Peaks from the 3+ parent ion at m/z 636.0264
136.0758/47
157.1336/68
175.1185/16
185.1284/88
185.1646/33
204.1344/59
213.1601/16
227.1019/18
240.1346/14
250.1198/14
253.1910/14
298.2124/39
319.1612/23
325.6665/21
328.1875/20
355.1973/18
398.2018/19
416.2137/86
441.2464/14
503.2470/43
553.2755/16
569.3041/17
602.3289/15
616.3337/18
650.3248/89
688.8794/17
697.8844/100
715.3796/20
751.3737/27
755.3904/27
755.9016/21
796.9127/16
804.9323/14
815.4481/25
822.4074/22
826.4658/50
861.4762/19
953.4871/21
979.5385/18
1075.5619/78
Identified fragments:
  697.8844 y14++
  185.1284 b2+
  416.2137 y4+
  157.1336 a2+
  204.1344 y2+
  826.4658 y8+
  503.2470 y5+
  298.2124 b3+
  185.1646 internal-IV-CO
  319.1612 y3+
  328.1875 internal-IVD
  861.4762 y17++
  398.2018 y4-H2O+
  616.3337 y6+
  688.8794 y14-H2O++
  569.3041 internal-PASGKQ
  213.1601 internal-IV
  804.9323 y16++
  441.2464 internal-PASGK
Sequence: LAIVDPASGKQPLLSPN(+0.98)GK (0.99)
Modified residues: deamidation on N17
Formula: C85H144N22O27
Calculated monoisotopic mass: 1905.0571 Da
Error: +0.1 ppm
Share of listed intensity explained: 57%
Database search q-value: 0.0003
Source protein: asparagine synthase (glutamine-hydrolyzing) (SAMN05192540_2099, A0A1H4NY96)
Measured neutral mass: 1905.057 Da
Order not fixed by the main ion series: L1-A2, V4-D5, P6-Q11, P12-L13, G18-K19

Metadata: organism=Maribacter sp. MAR_2009_72. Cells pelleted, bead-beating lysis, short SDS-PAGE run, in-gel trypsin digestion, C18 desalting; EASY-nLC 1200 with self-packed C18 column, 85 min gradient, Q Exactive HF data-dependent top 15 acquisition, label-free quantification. Sample details: strain: MAR_2009_72 (DSM 29384); material: cells; medium: HaHa_100V with 0.3 g/L casamino acids; treatment: galactose; dose: 2 g/L; time: harvest at OD600 0.25. The enzyme used for digestion was trypsin. Recorded with HCD fragmentation (instrument: Q Exactive HF).